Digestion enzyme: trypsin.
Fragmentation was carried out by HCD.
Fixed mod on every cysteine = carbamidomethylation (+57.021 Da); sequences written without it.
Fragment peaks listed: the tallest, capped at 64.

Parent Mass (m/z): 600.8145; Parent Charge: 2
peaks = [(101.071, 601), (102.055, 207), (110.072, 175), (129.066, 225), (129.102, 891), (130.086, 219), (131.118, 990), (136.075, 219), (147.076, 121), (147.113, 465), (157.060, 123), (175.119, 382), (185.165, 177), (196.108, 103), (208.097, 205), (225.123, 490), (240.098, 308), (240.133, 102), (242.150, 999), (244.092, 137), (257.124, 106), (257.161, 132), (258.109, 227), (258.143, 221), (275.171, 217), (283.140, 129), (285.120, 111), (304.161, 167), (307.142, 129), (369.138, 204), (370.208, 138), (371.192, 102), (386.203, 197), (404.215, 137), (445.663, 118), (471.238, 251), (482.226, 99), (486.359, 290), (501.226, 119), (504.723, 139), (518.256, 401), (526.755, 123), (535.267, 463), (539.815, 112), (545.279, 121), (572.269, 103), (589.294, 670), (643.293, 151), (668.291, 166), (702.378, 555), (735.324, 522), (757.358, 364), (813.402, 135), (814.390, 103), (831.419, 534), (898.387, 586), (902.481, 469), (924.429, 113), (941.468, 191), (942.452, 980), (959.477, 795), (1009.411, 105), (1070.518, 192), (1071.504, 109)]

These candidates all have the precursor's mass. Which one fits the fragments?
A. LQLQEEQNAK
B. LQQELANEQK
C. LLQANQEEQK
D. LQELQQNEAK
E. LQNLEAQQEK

Option: B; peptide: LQQELANEQK. For the b and y ions, the match counts are 4 for A, 10 for B, 3 for C, 5 for D and 4 for E.

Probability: 99%
Assignments:
b_2	242.150
y_8-NH3	942.452
y_1-H2O	129.102
y_8	959.477
y_5	589.294
imm Q	101.071
y_6	702.378
y_7	831.419
b_2-NH3	225.123
y_1	147.113
y_9-H2O²⁺	535.267
y_4	518.256
int(QE-H2O)	240.098
y_8-H2O²⁺	471.238
int(QE)	258.109
y_2-NH3	258.143
y_1-NH3	130.086
y_2	275.171
imm E	102.055
y_3-H2O	386.203
y_9-NH3	1070.518
y_8-H2O	941.468
b_3	370.208
int(NE)	244.092
y_3	404.215
y_7-H2O	813.402
y_2-H2O	257.161
y_4-NH3	501.226
int(QQ)	257.124
y_5-NH3	572.269
y_7-NH3	814.390
int(QEL)	371.192
b_4-NH3	482.226